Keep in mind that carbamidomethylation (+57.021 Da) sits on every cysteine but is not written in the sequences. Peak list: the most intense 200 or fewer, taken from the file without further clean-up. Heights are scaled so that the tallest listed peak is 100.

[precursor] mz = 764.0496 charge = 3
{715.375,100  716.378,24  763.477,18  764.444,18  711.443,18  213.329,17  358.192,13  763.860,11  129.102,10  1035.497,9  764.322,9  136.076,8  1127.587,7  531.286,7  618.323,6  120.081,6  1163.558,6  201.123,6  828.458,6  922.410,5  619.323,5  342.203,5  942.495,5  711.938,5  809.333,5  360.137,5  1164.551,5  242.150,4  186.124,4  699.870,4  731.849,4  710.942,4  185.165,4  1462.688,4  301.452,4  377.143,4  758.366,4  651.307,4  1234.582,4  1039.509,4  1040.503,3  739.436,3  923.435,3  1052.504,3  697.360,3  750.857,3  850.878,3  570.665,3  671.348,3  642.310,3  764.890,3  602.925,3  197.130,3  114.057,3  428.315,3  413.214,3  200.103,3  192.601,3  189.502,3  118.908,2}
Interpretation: GKSEYEDILQANNLPSSATPR
Reliability: 0.99
Modified residues: none; Theoretical neutral mass: 2289.1237 Da; Mass error: +1.4 ppm; Matched intensity: 55%; Cleavages seen: 11 of 20; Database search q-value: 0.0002
Peaks accounted for:
y7	715.375
y7 isotope	716.378
y7^2+	358.192
b9	1035.497
imm(Y)	136.076
y11	1127.587
y5	531.286
y6	618.323
b10	1163.558
y8	828.458
b8	922.410
int. DIL	342.203
y9	942.495
b7	809.333
int. LQ	242.150
b2	186.124
b13^2+	731.849
b13	1462.688
p-17^3+	758.366
b11	1234.582
y10-17	1039.509
y7-18	697.360
int. ANNL	413.214
int. QA	200.103
b4-18^2+	192.601

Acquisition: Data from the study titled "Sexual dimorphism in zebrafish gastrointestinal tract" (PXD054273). Origin (species): Danio rerio. Experimental condition: material: gastrointestinal tract. Proteins were subjected to digestion with trypsin. Which instrument and fragmentation? Q Exactive HF and HCD.